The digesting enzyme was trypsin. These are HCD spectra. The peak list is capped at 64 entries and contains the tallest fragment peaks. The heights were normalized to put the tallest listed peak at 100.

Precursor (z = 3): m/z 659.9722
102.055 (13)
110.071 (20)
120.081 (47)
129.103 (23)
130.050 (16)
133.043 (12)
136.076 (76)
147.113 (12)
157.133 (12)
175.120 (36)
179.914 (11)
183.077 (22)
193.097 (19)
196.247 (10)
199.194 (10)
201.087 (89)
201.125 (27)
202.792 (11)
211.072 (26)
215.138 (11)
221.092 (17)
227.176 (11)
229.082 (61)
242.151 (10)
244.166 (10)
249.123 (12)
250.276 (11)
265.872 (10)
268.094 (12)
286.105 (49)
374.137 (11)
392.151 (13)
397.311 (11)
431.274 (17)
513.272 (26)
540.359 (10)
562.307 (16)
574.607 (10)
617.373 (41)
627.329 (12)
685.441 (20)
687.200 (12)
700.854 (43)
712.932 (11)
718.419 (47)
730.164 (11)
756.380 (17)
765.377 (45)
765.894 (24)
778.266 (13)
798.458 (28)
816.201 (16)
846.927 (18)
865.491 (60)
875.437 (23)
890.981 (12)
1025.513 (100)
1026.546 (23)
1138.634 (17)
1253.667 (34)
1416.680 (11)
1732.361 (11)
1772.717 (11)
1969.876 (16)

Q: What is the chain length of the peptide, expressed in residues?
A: Residues: 16.

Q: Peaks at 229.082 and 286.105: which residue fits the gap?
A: For a gap of 57.023, the match is glycine (G), with residue mass 57.021.

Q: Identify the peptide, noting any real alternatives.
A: (+42.01)-DAGYEFDIC(+57.02)FTSVQKR (prob. 0.99)

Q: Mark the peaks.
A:
y8 1025.513
a2 201.087
Y immonium 136.076
b2 229.082
y7 865.491
b3 286.105
y6 718.419
F immonium 120.081
y12(2+) 765.377
y11(2+) 700.854
y5 617.373
y1 175.120
b2-H2O 211.072
y8(2+) 513.272
int GY-CO 193.097
y12-H2O(2+) 756.380
int GY 221.092
y3 431.274
a1 130.050
E immonium 102.055
y10(2+) 627.329
b3-H2O 268.094
C(cam) immonium 133.043
int FT 249.123

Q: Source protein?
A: Phosphoglycerate mutase 1 (PGAM1, P18669), residues 47 to 62.

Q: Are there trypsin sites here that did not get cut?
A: 1; cleavage was missed after K15.

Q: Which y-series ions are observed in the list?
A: y1, y3, y5, y6, y7, y8, y10, y11 and y12.